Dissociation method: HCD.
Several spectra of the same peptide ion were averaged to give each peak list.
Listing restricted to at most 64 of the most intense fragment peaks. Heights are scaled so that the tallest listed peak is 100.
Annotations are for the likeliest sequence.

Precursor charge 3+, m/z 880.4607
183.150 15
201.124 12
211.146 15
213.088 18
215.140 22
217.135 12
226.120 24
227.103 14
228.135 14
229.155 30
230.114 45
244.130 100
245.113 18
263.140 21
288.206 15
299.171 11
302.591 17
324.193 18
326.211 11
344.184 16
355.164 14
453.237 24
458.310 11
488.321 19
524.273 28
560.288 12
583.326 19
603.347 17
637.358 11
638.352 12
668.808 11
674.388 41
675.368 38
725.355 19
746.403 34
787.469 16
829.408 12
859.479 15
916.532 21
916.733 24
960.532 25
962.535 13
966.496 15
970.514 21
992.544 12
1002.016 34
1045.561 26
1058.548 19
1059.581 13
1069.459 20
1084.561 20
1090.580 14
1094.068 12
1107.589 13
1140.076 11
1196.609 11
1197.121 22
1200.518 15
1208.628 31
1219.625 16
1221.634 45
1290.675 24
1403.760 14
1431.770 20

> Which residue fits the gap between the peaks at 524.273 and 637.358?
Difference 113.085, in line with leucine or isoleucine (L/I) (residue mass 113.084).

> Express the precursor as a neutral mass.
2638.360 Da, where the mass equals 3 times (m/z − 1.00728).

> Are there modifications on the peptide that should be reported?
Yes, modified as follows: cyclisation to pyroglutamate on E1.

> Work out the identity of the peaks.
y2 (288.206); y4 (488.321); y5 (603.347); y6 (674.388); y7 (787.469); y9 (1045.561); y10 (1208.628); y16++ (966.496); y17++ (1002.016); y18++ (1058.548); y19++ (1094.068); b3 (324.193); b4 (453.237); b5 (524.273); b6 (637.358); b10 (1107.589); b11 (1221.634); b13 (1431.770); a13 (1403.760); int(LAN) (299.171)

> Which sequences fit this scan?
E[Glu->pyro-Glu]VLEALANERNPLYEEIADVTIR
Match confidence: 0.99
Other possibilities: none close